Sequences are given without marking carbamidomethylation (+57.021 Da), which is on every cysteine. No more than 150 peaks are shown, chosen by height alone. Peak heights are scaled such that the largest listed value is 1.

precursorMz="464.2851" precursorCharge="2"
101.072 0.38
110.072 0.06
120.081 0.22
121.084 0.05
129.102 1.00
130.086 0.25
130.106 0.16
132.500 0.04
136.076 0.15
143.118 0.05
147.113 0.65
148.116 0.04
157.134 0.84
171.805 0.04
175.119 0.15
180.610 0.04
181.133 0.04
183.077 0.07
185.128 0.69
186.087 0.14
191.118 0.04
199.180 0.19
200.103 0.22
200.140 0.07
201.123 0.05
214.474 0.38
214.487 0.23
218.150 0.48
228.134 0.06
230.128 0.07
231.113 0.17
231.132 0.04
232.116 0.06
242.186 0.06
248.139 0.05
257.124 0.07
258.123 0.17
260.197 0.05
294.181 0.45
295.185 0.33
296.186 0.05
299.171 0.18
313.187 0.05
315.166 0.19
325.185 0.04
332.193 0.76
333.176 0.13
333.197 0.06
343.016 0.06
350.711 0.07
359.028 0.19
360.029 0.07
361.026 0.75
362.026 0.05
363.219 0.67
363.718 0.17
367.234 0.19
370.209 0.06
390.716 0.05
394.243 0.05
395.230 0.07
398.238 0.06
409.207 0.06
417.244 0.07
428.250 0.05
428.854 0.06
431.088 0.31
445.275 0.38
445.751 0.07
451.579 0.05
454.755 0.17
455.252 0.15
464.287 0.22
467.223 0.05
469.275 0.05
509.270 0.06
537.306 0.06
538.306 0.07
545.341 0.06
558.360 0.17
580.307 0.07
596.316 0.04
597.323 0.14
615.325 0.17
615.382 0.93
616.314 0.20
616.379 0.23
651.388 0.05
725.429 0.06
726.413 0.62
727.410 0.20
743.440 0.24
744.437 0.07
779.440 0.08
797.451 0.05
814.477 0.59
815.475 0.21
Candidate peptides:
1. IAQGIINAK | high
PTMs: none; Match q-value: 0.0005; Protein match: Lon protease (lon, B9L9C5)
Ions assigned: 101.072 immonium Q, 129.102 y1-H2O, 130.086 y1-NH3, 130.106 y1-H2O isotope, 147.113 y1, 148.116 y1 isotope, 157.134 a2, 185.128 b2, 186.087 int QG, 200.103 int AQ, 200.140 y2-H2O, 201.123 y2-NH3, 218.150 y2, 228.134 int IN, 257.124 int AQG, 299.171 int QGI, 313.187 b3, 315.166 y3-NH3, 332.193 y3, 333.197 y3 isotope, 370.209 b4, 398.238 int GIIN, 428.250 y4-NH3, 445.275 y4, 464.287 precursor++, 558.360 y5, 615.382 y6, 726.413 y7-NH3, 727.410 y7-NH3 isotope, 743.440 y7, 744.437 y7 isotope, 797.451 y8-NH3, 814.477 y8, 815.475 y8 isotope

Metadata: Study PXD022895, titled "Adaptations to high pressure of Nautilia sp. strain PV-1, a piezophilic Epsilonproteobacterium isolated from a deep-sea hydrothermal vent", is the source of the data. Sample source (organism): Nautilia sp. PV-1. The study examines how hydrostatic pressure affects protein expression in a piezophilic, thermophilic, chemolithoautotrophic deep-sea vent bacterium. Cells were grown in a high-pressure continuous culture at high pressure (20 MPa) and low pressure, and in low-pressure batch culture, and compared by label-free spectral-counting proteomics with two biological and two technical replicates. Recorded for this sample: strain: PV-1; material: cells; genome: NZ_CP026530. Digested with trypsin. The experiment used Q Exactive HF as its mass spectrometer.